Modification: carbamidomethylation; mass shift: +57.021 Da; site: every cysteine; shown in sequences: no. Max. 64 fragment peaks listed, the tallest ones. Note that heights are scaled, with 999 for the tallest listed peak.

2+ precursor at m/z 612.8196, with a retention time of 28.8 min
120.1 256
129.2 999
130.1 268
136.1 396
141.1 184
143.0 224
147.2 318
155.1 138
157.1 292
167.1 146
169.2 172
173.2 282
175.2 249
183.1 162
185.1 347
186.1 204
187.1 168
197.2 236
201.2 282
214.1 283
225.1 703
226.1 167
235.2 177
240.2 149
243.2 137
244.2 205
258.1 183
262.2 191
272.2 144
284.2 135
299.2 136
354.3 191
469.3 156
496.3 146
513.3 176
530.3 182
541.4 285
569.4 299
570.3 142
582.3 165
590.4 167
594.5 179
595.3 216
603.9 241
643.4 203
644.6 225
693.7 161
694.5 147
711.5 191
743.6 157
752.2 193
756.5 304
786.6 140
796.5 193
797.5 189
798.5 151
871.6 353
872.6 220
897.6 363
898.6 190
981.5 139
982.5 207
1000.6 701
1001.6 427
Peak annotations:
175.2: y1
530.3: y4
643.4: y5
756.5: y6
871.6: y7
1000.6: y8
569.4: y9²⁺
225.1: b2
354.3: b3
469.3: b4
582.3: b5
157.1: y1-H2O
513.3: y4-NH3
197.2: a2
603.9: precursor-H2O²⁺
872.6: y7 iso1
1001.6: y8 iso1
Interpretation: SHEDLINQLR
Conf.: 99%
Alternatives: none
Modifications: none
Precursor error: -1.0 ppm
Matched intensity: 33%
Backbone bonds with an ion: 7 of 9
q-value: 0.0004
Protein: Protein-L-isoaspartate O-methyltransferase (A0A913XVK6)
Protein positions: 23-32
Precursor neutral mass: 1223.625 Da

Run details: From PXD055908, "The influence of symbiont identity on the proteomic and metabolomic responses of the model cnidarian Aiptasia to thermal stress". The sample is from Exaiptasia diaphana. Experimental condition: material: host tissue fraction (symbionts removed). The digest was prepared with trypsin. The instrument was Orbitrap Fusion Lumos, and the fragmentation method was HCD. The fragment scans are low resolution (about ±0.5 m/z).